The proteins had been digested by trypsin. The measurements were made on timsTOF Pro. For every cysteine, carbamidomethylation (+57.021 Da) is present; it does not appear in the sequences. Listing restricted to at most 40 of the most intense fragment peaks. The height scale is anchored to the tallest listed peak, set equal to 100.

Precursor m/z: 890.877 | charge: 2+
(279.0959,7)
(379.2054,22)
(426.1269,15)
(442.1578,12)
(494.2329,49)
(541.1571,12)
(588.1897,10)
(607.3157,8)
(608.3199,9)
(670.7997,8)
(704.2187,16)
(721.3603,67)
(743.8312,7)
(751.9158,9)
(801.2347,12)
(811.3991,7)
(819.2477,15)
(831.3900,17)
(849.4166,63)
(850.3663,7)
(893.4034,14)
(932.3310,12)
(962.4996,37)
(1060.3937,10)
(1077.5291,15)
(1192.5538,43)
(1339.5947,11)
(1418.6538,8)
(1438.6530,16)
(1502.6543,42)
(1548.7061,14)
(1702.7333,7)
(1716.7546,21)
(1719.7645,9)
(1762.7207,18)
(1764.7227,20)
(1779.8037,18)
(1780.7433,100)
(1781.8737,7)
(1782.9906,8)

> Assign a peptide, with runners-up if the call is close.
YDYM(+15.99)DDLQNLDGFR, probability 99%

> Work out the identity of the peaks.
1780.74 → prec+
721.36 → y6+
849.42 → y7+
494.23 → y4+
1192.55 → y10+
1502.65 → y12+
962.50 → y8+
379.21 → y3+
1438.65 → y12-CH4SO+
704.22 → b5+
1077.53 → y9+
819.25 → b6+
932.33 → b7+
442.16 → b3+
541.16 → internal-DYM(+15.99)D
801.23 → b6-H2O+
1339.59 → y11+
1060.39 → b8+
607.32 → y5+
279.10 → b2+

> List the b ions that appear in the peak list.
b2, b3, b5, b6, b7 and b8.